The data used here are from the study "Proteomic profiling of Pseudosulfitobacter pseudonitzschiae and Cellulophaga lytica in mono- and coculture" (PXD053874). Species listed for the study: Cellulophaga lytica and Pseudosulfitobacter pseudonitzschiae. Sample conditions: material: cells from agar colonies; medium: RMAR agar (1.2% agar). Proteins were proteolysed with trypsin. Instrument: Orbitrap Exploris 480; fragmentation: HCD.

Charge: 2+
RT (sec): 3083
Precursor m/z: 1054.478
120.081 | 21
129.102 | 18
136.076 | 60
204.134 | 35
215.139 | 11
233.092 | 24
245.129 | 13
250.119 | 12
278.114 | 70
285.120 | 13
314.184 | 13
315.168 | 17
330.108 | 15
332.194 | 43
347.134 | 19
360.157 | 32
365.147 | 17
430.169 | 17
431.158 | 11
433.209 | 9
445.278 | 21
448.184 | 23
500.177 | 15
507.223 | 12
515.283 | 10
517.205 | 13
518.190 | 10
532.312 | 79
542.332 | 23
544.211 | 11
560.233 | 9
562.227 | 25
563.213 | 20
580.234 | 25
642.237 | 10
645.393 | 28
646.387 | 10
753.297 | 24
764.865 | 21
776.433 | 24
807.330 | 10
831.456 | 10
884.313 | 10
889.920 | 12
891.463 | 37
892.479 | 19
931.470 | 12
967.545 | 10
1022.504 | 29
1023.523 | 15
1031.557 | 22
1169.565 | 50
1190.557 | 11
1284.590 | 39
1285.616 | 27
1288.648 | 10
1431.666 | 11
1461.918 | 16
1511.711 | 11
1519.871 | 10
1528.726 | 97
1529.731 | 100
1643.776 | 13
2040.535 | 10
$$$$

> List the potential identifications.
YNSTNPFDFMDMISLQGK [confident]

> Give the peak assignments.
1529.731: y(13)+ isotope, 1528.726: y(13)+, 532.312: y(5)+, 278.114: b(2)+, 136.076: immonium Y, 1169.565: y(10)+, 332.194: y(3)+, 1284.590: y(11)+, 891.463: y(8)+, 204.134: y(2)+, 360.157: internal-PFD, 1022.504: y(9)+, 645.393: y(6)+, 562.227: b(5)-H2O+, 580.234: b(5)+, 753.297: internal-PFDFMD, 776.433: y(7)+, 448.184: b(4)-H2O+, 445.278: y(4)+, 120.081: immonium F, 764.865: y(13)++, 563.213: b(5)-NH3+, 347.134: b(3)-H2O+, 129.102: y(1)-H2O+, 315.168: y(3)-NH3+, 365.147: b(3)+, 314.184: y(3)-H2O+, 245.129: internal-PF, 507.223: internal-PFDF, 250.119: a(2)+, 1431.666: y(12)+, 807.330: b(7)-NH3+, 515.283: y(5)-NH3+

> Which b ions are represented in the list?
b2, b3 and b5.

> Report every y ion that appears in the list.
y2, y3, y4, y5, y6, y7, y8, y9, y10, y11, y12 and y13.